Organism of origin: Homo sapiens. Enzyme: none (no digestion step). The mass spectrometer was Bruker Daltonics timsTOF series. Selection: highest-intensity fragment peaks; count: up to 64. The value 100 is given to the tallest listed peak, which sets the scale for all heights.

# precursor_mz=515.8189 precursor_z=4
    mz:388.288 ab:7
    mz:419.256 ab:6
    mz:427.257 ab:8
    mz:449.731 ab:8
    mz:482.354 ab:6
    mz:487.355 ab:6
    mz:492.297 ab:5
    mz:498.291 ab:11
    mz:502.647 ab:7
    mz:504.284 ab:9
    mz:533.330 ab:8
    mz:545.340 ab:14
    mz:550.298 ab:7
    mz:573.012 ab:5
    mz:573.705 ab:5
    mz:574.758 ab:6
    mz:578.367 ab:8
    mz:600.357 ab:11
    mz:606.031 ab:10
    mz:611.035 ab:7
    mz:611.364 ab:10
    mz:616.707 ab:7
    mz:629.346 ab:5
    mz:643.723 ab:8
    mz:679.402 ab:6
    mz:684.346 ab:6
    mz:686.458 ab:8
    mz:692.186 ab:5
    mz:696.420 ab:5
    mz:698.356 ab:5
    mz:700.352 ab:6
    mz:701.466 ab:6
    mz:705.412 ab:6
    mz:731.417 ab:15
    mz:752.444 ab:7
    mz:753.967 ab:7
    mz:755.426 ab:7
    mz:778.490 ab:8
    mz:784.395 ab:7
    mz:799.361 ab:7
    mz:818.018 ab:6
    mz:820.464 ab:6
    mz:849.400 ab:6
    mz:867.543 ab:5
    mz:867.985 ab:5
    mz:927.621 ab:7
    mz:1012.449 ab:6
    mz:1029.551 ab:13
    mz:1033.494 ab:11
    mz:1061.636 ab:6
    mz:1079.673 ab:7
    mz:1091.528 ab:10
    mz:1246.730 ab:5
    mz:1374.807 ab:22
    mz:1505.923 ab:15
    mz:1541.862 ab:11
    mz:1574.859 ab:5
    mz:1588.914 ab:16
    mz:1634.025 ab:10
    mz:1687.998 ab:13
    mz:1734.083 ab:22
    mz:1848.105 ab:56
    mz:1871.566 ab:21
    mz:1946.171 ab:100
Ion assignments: y3 +KKL = 388.288; y4 +V = 487.355; y6 +QA = 686.458; y8 +IK = 927.621; y13 = 1505.923; y13³⁺ = 502.647; y14 +K = 1634.025; y14³⁺ = 545.340; y15³⁺ +V = 578.367; y16 +D = 1848.105; y16³⁺ = 616.707; b4 = 427.257; b11 = 1246.730; b12 +K = 1374.807; b17³⁺ = 643.723; b12-NH3²⁺ = 679.402
Plausible peptides:
1) IVDVKANKHQIKQAVKKL 99%
Precursor mass error: -8.0 ppm; Intensity explained: 29%; Cleavages seen: 10 of 17; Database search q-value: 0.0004; Observed mass: 2059.246 Da